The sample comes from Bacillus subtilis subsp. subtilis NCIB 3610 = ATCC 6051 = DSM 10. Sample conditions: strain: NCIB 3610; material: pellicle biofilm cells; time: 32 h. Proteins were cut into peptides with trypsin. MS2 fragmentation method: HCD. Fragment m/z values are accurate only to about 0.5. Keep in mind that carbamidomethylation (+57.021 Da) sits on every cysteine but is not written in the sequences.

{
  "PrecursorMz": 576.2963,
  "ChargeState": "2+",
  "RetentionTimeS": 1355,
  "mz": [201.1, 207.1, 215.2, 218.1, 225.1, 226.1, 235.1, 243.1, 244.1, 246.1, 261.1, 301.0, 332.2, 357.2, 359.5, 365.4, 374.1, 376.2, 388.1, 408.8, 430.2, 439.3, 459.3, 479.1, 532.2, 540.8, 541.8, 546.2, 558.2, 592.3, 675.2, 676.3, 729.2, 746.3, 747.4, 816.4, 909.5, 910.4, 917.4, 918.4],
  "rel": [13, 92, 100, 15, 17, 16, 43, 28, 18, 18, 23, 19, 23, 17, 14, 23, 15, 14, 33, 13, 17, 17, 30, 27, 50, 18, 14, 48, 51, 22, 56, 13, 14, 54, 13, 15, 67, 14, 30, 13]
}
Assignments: 261.1 (y2), 332.2 (y3), 479.1 (y4), 592.3 (y5), 365.4 (y6^2), 816.4 (y7), 408.8 (y7^2), 917.4 (y8), 459.3 (y8^2), 540.8 (y9^2), 235.1 (b2), 243.1 (y2-H2O), 207.1 (a2), 918.4 (y8 M+1)
Leading candidate: AYTSHLFANK
Conf.: confident
Calculated mass: 1150.5771 Da; Explained intensity: 35%; Cleavages seen: 8 of 9; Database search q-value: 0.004; Protein: Large ribosomal subunit protein bL35 (rpmI, P55874); Species: Bacillus subtilis; Neutral mass: 1150.578 Da; Termini: one end was not made by the enzyme